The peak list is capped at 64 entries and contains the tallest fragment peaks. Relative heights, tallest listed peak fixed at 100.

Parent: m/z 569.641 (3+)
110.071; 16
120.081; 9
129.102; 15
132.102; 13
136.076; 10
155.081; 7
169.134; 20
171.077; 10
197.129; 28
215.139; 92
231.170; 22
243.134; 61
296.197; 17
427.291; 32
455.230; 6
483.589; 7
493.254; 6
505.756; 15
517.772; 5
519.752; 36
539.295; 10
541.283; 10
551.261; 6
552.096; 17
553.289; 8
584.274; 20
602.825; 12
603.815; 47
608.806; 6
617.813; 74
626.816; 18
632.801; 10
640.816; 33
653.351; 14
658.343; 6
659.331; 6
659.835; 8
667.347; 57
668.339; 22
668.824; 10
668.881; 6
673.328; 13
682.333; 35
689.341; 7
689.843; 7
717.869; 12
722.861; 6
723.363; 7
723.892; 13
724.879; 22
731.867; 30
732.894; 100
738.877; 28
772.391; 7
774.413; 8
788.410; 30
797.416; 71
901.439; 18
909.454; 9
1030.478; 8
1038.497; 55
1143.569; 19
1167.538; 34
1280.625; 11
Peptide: LEEATRVSQEHPVVL
Match probability: 99%
Intensity explained: 41%
Cleavages seen: 7 of 14
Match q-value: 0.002
Protein: Carbamoyl-phosphate synthase [ammonia], mitochondrial (CPS1, P31327)
Protein positions: 1152-1166
Order taken from the database: E3-E10
Assigned peaks:
132.10,y1
231.17,y2
427.29,y4
732.89,y13^2+
797.42,y14^2+
243.13,b2
1143.57,b10
1280.63,b11
640.82,b11^2+
689.34,b12^2+
738.88,b13^2+
788.41,b14^2+
723.89,y13-18^2+
215.14,a2
296.20,internal PVV
110.07,immonium H
689.84,b12^2+ iso1

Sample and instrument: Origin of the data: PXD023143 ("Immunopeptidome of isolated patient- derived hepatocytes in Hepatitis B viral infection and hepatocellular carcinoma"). The sample was sourced from Homo sapiens. The peptides went into the measurement without being digested by a protease. The peptide ions were fragmented by HCD; the mass spectrometer was Orbitrap Fusion Lumos.